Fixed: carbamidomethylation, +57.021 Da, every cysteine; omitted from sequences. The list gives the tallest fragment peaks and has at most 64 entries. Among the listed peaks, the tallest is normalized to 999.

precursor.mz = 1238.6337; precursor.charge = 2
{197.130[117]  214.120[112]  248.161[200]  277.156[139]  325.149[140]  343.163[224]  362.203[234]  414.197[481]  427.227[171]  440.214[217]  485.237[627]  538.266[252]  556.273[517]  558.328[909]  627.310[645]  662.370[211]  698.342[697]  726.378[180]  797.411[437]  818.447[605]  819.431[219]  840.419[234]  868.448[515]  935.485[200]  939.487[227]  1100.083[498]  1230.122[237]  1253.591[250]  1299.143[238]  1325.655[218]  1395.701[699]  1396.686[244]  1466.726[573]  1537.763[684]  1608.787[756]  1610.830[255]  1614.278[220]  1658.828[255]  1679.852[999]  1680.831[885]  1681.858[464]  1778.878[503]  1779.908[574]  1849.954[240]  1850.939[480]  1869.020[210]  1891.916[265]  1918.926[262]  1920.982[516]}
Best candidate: EAAAAAAAAVAAAAAAAAAAEPYPVSGAK with a sodium ion in place of a proton (+21.982 Da) (unlocalised)
Estimated probability: 90%
From protein: RNA demethylase ALKBH5 (ALKBH5, Q6P6C2) | Position in protein: 29-57
Assigned peaks:
* 362.203 = y4
* 558.328 = y6
* 818.447 = y8
* 1253.591 = y13
* 1395.701 = y15
* 1466.726 = y16
* 1537.763 = y17
* 1608.787 = y18
* 1679.852 = y19
* 840.419 = y19^2
* 1778.878 = y20
* 1849.954 = y21
* 1920.982 = y22
* 343.163 = b4
* 414.197 = b5
* 485.237 = b6
* 556.273 = b7
* 627.310 = b8
* 698.342 = b9
* 797.411 = b10
* 868.448 = b11
* 939.487 = b12
* 1658.828 = b21
* 1918.926 = b23
* 325.149 = b4-H2O
* 538.266 = b7-H2O
* 1230.122 = prec-NH3^2
* 197.130 = int(PV)
* 214.120 = int(AAA)

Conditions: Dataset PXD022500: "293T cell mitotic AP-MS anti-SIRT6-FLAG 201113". The sample originates from Homo sapiens. Recorded for this sample: strain: HEK293T; material: cells; treatment: paclitaxel (mitotic arrest); time: mitosis; medium: DMEM with 10% fetal bovine serum; extract: anti-FLAG immunoprecipitation, in-gel digest. Proteolysis was carried out with trypsin. Spectra were recorded on Q Exactive HF using HCD fragmentation.